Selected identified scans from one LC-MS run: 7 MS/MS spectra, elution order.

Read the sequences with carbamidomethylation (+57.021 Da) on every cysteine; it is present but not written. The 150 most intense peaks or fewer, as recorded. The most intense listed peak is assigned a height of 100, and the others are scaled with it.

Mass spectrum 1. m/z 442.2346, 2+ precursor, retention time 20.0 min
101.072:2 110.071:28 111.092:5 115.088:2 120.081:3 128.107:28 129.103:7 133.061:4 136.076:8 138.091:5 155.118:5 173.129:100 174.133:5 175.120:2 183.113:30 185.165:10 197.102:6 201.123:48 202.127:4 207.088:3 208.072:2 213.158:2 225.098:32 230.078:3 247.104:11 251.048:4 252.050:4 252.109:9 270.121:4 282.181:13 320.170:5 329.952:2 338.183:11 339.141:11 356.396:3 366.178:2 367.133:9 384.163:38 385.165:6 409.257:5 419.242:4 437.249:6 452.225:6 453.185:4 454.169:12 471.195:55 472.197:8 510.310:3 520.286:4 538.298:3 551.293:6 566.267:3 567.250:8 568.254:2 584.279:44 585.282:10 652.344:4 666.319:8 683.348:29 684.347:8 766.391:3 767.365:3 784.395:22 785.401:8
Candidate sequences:
1. VTVISHNN - firm, 99%
Precursor mass error: -1.5 ppm
Protein match: Serine-repeat antigen protein 6 (SERA6, Q9TY96)
Protein's organism: Plasmodium falciparum
Termini: one end was not made by the enzyme
Ions assigned:
a2 173.13
y4 471.20
b2 201.12
y5 584.28
y3 384.16
internal SH 225.10
b2-H2O 183.11
y6 683.35
H immonium 110.07
y7 784.40
b3-H2O 282.18
y4-NH3 454.17
internal SHN 339.14
internal ISH 338.18
y2 247.10
y5 iso1 585.28
internal VI-CO 185.17
y3-NH3 367.13
internal HN 252.11
y5-NH3 567.25
y7 iso1 785.40
y6-NH3 666.32
y6 iso1 684.35
y4 iso1 472.20
internal SH-CO 197.10
internal VISH 437.25
y3 iso1 385.17
internal ISHN 452.23
internal ISH-H2O 320.17
a2 iso1 174.13
y4-H2O 453.19
b2 iso1 202.13
y1 133.06
y2-NH3 230.08
y7-NH3 767.37
y5-H2O 566.27
y7-H2O 766.39
internal SH-H2O 207.09
y5-NH3 iso1 568.25
internal VI 213.16

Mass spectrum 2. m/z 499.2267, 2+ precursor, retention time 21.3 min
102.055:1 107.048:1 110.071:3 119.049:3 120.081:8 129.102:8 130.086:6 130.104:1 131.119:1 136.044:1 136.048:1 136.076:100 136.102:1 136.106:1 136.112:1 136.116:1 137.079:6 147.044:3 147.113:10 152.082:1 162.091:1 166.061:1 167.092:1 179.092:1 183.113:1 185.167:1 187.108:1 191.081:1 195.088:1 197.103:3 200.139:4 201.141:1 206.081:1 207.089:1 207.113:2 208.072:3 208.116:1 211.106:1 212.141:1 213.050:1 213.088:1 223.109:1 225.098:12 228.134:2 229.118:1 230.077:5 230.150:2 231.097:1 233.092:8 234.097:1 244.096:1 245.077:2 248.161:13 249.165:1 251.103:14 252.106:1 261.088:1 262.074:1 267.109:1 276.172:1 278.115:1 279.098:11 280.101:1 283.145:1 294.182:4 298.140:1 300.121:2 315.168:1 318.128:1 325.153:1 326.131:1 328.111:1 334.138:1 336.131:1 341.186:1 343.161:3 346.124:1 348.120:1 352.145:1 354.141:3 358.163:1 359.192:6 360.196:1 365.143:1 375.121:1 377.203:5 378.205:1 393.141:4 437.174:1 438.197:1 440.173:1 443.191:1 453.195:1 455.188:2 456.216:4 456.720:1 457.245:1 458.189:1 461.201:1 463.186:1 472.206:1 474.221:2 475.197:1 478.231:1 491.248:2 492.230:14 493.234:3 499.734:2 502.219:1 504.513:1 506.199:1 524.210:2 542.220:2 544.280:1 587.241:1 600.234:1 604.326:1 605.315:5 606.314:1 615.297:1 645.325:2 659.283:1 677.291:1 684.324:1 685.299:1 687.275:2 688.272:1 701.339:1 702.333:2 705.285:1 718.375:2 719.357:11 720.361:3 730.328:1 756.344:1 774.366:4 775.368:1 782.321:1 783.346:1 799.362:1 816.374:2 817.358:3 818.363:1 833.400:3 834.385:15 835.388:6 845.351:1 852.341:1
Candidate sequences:
1. YDNIN[Deamidated]ETK - firm, 98%
Precursor mass error: -1.2 ppm
Protein match: Serine-repeat antigen protein 6 (SERA6, Q9TY96)
Protein's organism: Plasmodium falciparum
Ions assigned:
Y immonium 136.08
y7 834.39
a2 251.10
y4 492.23
y2 248.16
b2 279.10
y6 719.36
y1 147.11
y1-H2O 129.10
y3-H2O 359.19
y1-NH3 130.09
y7 iso1 835.39
internal DN 230.08
y3 377.20
y5 605.32
internal NI-CO 200.14
b3 393.14
y7-NH3 817.36
y6 iso1 720.36
internal DNI 343.16
y4 iso1 493.23
internal N[Deamidated]E 245.08
y2-H2O 230.15
internal NI 228.13
y6-NH3 702.33
y7-H2O 816.37
y4-H2O 474.22
internal DNIN[Deamidated] 458.19
b2 iso1 280.10
y2 iso1 249.17
a2 iso1 252.11
y5 iso1 606.31
internal N[Deamidated]ET 346.12
internal IN[Deamidated] 229.12
y7-NH3 iso1 818.36
internal IN[Deamidated]E 358.16
internal NIN[Deamidated]E 472.21
y3-H2O iso1 360.20
internal ET 231.10
y3 iso1 378.21
b2-H2O 261.09
E immonium 102.06
internal NI-CO iso1 201.14
y1-H2O iso1 130.10
internal ET-H2O 213.09
a3 365.14

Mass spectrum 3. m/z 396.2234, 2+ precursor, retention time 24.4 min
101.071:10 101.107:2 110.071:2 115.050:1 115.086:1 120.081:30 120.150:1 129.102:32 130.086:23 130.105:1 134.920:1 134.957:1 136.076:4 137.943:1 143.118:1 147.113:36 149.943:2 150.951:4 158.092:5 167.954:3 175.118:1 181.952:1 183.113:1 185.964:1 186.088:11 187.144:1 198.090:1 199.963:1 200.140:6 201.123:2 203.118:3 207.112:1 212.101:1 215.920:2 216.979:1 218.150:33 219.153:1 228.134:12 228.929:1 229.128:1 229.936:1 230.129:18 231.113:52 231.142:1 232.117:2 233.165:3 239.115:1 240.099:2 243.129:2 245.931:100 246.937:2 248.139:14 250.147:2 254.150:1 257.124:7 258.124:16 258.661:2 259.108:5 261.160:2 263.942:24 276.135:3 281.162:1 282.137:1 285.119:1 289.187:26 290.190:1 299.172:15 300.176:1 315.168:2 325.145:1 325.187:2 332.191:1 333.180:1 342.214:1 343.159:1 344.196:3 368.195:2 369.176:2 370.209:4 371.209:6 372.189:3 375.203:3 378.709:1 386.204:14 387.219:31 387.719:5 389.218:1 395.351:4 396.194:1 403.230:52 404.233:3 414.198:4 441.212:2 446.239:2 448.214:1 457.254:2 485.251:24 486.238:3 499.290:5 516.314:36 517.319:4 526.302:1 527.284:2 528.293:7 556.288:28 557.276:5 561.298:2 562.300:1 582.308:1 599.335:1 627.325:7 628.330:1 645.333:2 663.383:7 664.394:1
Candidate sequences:
1. QFINAAK - firm, 99%
Precursor mass error: -1.9 ppm
Protein match: Trypsin (P00761)
Protein's organism: Sus scrofa
Termini: one end was not made by the enzyme
Ions assigned:
y4 403.23
y5 516.31
y1 147.11
y2 218.15
y1-H2O 129.10
parent-H2O++ 387.22
F immonium 120.08
b5-H2O 556.29
y3 289.19
b4-H2O 485.25
y1-NH3 130.09
b2-H2O 258.12
internal INA 299.17
y4-NH3 386.20
a2 248.14
internal IN 228.13
internal NA 186.09
a1 101.07
b6-H2O 627.33
y6 663.38
internal NAA 257.12
b3-H2O 371.21
y2-H2O 200.14
b5-NH3 557.28
b2-NH3 259.11
parent-H2O++ iso1 387.72
y5-NH3 499.29
internal NA-CO 158.09
y5 iso1 517.32
internal INAA 370.21
internal FIN 375.20
y4 iso1 404.23
b2 276.14
b4-NH3 486.24
internal FI-CO 233.17
b3-NH3 372.19
b6 645.33
y5-NH3++ 250.15
internal FINA 446.24
y5++ 258.66
y2-NH3 201.12
K immonium 101.11
internal FI 261.16
b6-H2O iso1 628.33
b3 389.22
internal INA iso1 300.18
y2 iso1 219.15
y3 iso1 290.19
y1-H2O iso1 130.11

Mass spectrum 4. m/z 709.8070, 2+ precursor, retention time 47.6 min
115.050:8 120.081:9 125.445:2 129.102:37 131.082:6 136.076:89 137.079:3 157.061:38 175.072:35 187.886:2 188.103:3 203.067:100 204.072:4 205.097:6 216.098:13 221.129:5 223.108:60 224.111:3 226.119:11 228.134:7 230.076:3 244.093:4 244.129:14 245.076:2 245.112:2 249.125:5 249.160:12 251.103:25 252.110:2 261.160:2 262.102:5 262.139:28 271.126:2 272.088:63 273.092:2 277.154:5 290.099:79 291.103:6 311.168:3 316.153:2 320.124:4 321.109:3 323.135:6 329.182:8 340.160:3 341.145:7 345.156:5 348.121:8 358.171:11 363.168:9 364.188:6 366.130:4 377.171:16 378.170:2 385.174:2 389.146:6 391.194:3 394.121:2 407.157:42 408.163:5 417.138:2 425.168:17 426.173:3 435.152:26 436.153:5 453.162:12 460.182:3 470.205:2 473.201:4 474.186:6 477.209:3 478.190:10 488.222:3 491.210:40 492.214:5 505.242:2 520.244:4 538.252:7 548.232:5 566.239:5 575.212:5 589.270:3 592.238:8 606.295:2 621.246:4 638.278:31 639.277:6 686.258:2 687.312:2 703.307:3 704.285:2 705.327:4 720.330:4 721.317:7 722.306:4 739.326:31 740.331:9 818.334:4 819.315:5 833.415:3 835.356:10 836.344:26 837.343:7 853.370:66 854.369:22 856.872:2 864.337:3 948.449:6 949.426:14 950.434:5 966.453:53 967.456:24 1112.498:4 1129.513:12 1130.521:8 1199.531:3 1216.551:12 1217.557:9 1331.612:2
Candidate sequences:
1. SDSYLNTFNDKD - firm, 99%
Precursor mass error: -0.2 ppm
Protein match: Serine-repeat antigen protein 6 (SERA6, Q9TY96)
Protein's organism: Plasmodium falciparum
Termini: one end was not made by the enzyme
Ions assigned:
b2 203.07
Y immonium 136.08
b3 290.10
y7 853.37
b3-H2O 272.09
internal SY-CO 223.11
y8 966.45
y4 491.21
a2 175.07
y6 739.33
y5 638.28
y2 262.14
b4-H2O 435.15
y7-NH3 836.34
internal SY 251.10
y8 iso1 967.46
y7 iso1 854.37
a4 425.17
y3 377.17
y8-NH3 949.43
y2-H2O 244.13
internal NT 216.10
y9 1129.51
y10 1216.55
internal YL-CO 249.16
b4 453.16
internal NDK 358.17
y7-H2O 835.36
internal TFND 478.19
y6 iso1 740.33
F immonium 120.08
y10 iso1 1217.56
internal NTF 363.17
y9 iso1 1130.52
internal DSY-H2O 348.12
internal LNT 329.18
y6-H2O 721.32
internal LN 228.13
y7-NH3 iso1 837.34
b3 iso1 291.10
y5 iso1 639.28
internal SYL 364.19
y4-NH3 474.19
y8-H2O 948.45
y4 iso1 492.21
internal TF-CO 221.13
internal TF 249.13
internal NTF-H2O 345.16
a3 262.10
internal YL 277.15
y8-NH3 iso1 950.43
b5-H2O 548.23
b4-H2O iso1 436.15
y5-NH3 621.25
y6-NH3 722.31
b2 iso1 204.07
internal DSY 366.13
y4-H2O 473.20
y9-NH3 1112.50
internal NT-CO 188.10
internal ND 230.08
y10-NH3 1199.53
Y immonium iso1 137.08
a4 iso1 426.17
internal NTFN 477.21
internal SY-CO iso1 224.11
b3-H2O iso1 273.09
internal FNDK 505.24
y2-NH3 245.11

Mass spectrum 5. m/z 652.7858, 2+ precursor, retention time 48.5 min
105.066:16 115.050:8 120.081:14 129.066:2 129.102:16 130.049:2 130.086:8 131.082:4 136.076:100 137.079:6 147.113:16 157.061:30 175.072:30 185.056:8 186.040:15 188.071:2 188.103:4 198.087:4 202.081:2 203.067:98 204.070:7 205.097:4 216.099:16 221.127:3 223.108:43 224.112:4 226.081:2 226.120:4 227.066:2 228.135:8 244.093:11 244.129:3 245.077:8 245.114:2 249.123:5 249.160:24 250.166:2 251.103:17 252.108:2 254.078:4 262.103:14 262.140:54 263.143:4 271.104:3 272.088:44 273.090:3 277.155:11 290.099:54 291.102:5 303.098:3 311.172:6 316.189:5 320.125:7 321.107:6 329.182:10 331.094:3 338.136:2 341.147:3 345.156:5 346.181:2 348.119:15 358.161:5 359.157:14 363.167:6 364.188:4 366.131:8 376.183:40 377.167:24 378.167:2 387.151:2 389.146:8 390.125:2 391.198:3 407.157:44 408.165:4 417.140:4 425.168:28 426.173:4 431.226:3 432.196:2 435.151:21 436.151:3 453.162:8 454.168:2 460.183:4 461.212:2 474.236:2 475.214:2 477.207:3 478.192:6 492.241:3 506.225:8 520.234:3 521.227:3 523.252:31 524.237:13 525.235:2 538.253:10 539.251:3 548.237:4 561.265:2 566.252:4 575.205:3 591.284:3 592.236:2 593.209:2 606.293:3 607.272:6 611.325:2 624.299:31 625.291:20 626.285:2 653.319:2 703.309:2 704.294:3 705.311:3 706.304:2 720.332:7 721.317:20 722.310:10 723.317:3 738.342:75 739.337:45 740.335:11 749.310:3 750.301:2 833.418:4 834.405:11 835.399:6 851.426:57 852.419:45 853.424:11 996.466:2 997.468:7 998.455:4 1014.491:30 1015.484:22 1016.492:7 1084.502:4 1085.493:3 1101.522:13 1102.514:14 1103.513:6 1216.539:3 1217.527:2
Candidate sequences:
1. SDSYLNTFNDK as its M+1 isotope - good, 90%
Protein match: Serine-repeat antigen protein 6 (SERA6, Q9TY96)
Protein's organism: Plasmodium falciparum
Ions assigned:
Y immonium 136.08
b2 203.07
y6 738.34
y7 851.43
b3 290.10
y2 262.14
b3-H2O 272.09
internal SY-CO 223.11
y3 376.18
y4 523.25
y5 624.30
y8 1014.49
a2 175.07
a4 425.17
internal YL-CO 249.16
b4-H2O 435.15
y6-NH3 721.32
internal SY 251.10
y1 147.11
y1-H2O 129.10
internal NT 216.10
internal DSY-H2O 348.12
y3-NH3 359.16
F immonium 120.08
a3 262.10
y9 1101.52
y7-NH3 834.41
internal YL 277.16
a5 538.25
internal LNT 329.18
b4 453.16
y1-NH3 130.09
b2-H2O 185.06
y4-NH3 506.23
internal LN 228.14
internal DSY 366.13
y6-H2O 720.33
b2 iso1 204.07
y8-NH3 997.47
internal NTF 363.17
y5-NH3 607.27
internal LNT-H2O 311.17
internal TFND 478.19
Y immonium iso1 137.08
internal TF 249.12
b3 iso1 291.10
internal NTF-H2O 345.16
a4 iso1 426.17
internal NT-CO 188.10
internal SYL 364.19
y9-NH3 1084.50
b5-H2O 548.24
y2 iso1 263.14
y7-H2O 833.42
internal NT-H2O 198.09
b5 566.25
internal SY-CO iso1 224.11
internal TF-CO 221.13
internal YLN 391.20
y2-H2O 244.13
b3-H2O iso1 273.09
internal NTFN 477.21
b4-H2O iso1 436.15
y5-H2O 606.29
a5 iso1 539.25
y10 1216.54
internal SY iso1 252.11
internal YL-CO iso1 250.17
b4 iso1 454.17
y2-NH3 245.11

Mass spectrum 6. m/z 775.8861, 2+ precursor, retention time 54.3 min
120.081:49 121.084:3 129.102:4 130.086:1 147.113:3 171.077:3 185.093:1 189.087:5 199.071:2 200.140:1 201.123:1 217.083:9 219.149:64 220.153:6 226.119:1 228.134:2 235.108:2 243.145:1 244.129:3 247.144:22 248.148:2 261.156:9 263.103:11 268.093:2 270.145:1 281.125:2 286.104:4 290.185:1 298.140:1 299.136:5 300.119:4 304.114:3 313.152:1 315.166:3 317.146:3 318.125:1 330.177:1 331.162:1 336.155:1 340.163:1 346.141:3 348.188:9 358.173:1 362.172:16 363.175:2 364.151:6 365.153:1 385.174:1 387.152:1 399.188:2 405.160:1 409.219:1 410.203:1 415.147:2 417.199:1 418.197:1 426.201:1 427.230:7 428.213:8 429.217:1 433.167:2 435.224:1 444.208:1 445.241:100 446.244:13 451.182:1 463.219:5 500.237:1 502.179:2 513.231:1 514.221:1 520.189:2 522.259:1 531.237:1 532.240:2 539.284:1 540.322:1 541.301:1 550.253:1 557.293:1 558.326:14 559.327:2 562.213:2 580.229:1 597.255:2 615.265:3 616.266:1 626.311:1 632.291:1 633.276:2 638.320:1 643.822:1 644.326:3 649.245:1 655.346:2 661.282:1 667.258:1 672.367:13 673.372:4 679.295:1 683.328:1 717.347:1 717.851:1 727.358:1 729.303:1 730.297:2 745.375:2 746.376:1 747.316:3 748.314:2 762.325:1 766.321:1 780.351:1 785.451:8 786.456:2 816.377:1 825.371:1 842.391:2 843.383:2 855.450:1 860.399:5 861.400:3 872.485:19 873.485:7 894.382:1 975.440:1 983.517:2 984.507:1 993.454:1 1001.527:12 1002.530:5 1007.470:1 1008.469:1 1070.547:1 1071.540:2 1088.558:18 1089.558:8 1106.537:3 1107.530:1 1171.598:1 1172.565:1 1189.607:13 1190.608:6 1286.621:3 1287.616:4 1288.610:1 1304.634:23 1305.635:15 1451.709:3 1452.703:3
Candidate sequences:
1. VFDTSESLNLPSNK - firm, 99%
Precursor mass error: -3.1 ppm
Protein match: Serine-repeat antigen protein 6 (SERA6, Q9TY96)
Protein's organism: Plasmodium falciparum
Termini: one end was not made by the enzyme
Ions assigned:
y4 445.24
a2 219.15
F immonium 120.08
y12 1304.63
b2 247.14
y8 872.49
y10 1088.56
b3 362.17
y12 iso1 1305.64
y5 558.33
y4 iso1 446.24
y6 672.37
y11 1189.61
y9 1001.53
internal FD 263.10
internal DT 217.08
y2 261.16
y3 348.19
y7 785.45
y4-NH3 428.21
y10 iso1 1089.56
y4-H2O 427.23
y8 iso1 873.49
internal FDT 364.15
y11 iso1 1190.61
a2 iso1 220.15
b4 463.22
y9 iso1 1002.53
internal TS 189.09
internal PSN 299.14
y1-H2O 129.10
y12-NH3 1287.62
internal DTS-H2O 286.10
y6 iso1 673.37
internal FDT-H2O 346.14
internal SLN 315.17
y1 147.11
y13 1451.71
y12-H2O 1286.62
y2-NH3 244.13
internal DTS 304.11
b10 1106.54
F immonium iso1 121.08
y13 iso1 1452.70
internal TS-H2O 171.08
b5-H2O 532.24
b3 iso1 363.18
internal FD-CO 235.11
y5 iso1 559.33
y6-NH3 655.35
internal LN 228.13
y7 iso1 786.46
b2 iso1 248.15
internal DT-H2O 199.07
y9-H2O 983.52
internal PSN-H2O 281.13
y10-NH3 1071.54
b6-H2O 661.28
y3-H2O 330.18
internal ESLN 444.21
y10-H2O 1070.55
y11-H2O 1171.60
y9-NH3 984.51
b9-H2O 975.44
y13-H2O++ 717.35
internal SL 201.12
internal TSES 405.16
y13-H2O++ iso1 717.85
y4-NH3 iso1 429.22
y12-NH3 iso1 1288.61
internal PS 185.09
y1-NH3 130.09
b5 550.25
y3-NH3 331.16
y5-NH3 541.30
y8-NH3 855.45
b7 766.32
internal SESL 417.20
internal FDT iso1 365.15
internal FDTS 451.18
b9 993.45
b6 679.30
a5 522.26
internal LN-CO 200.14
a4 435.22
y2-H2O 243.15

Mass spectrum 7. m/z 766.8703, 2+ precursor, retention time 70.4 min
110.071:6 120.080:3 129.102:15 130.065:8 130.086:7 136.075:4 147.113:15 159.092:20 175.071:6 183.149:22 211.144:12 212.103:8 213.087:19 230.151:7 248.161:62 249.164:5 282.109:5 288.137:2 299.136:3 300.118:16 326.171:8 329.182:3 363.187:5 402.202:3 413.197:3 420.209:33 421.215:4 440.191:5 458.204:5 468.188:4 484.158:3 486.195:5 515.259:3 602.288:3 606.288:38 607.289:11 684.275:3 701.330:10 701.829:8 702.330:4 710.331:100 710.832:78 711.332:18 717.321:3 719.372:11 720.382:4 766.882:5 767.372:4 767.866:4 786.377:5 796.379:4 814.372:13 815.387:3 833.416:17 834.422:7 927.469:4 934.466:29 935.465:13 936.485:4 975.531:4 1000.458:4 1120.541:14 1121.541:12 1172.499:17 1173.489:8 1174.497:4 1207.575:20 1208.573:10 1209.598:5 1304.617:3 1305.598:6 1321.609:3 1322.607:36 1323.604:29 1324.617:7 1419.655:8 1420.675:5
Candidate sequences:
1. LPN[Deamidated]SWTNLWGDTK - firm, 99%
Precursor mass error: -3.0 ppm
Protein match: Serine-repeat antigen protein 6 (SERA6, Q9TY96)
Protein's organism: Plasmodium falciparum
Ions assigned:
y12++ 710.33
y12++ iso1 710.83
y2 248.16
y5 606.29
y11 1322.61
y4 420.21
y8 934.47
y11 iso1 1323.60
a2 183.15
W immonium 159.09
y10 1207.58
internal PN[Deamidated] 213.09
y12++ iso2 711.33
y7 833.42
internal PN[Deamidated]S 300.12
y1-H2O 129.10
y1 147.11
y9 1120.54
y8 iso1 935.47
b7 814.37
b2 211.14
y9 iso1 1121.54
y6 719.37
y5 iso1 607.29
y10 iso1 1208.57
y12-H2O++ 701.33
y12-H2O++ iso1 701.83
y12 1419.66
b3 326.17
y1-NH3 130.09
y7 iso1 834.42
y2-H2O 230.15
y11 iso2 1324.62
a7 786.38
y2 iso1 249.16
internal PN[Deamidated]S-H2O 282.11
y3 363.19
internal PN[Deamidated]SW 486.20
y4 iso1 421.22
y12-H2O++ iso2 702.33
internal TNL 329.18
internal WTNL 515.26
y4-H2O 402.20
internal WT 288.14

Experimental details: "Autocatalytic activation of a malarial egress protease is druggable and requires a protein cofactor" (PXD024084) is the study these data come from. The sample material stems from Plasmodium falciparum 3D7. The study examines how the malaria parasite egress protease SERA6 is activated at egress. Internally HA-tagged SERA6 (SERA6-mTAP) was immunoprecipitated from schizonts sampled over the course of egress. Coomassie-stained gel bands were analysed by peptide mapping to define the processed SERA6 species and co-purifying proteins. Conditions of this sample: material: schizonts (in human erythrocytes); extract: anti-HA immunoprecipitate, SDS-PAGE gel band; fraction: gel band A. Enzymatic digestion was performed using trypsin. The spectra come from Orbitrap Fusion Lumos, and fragmentation was by HCD.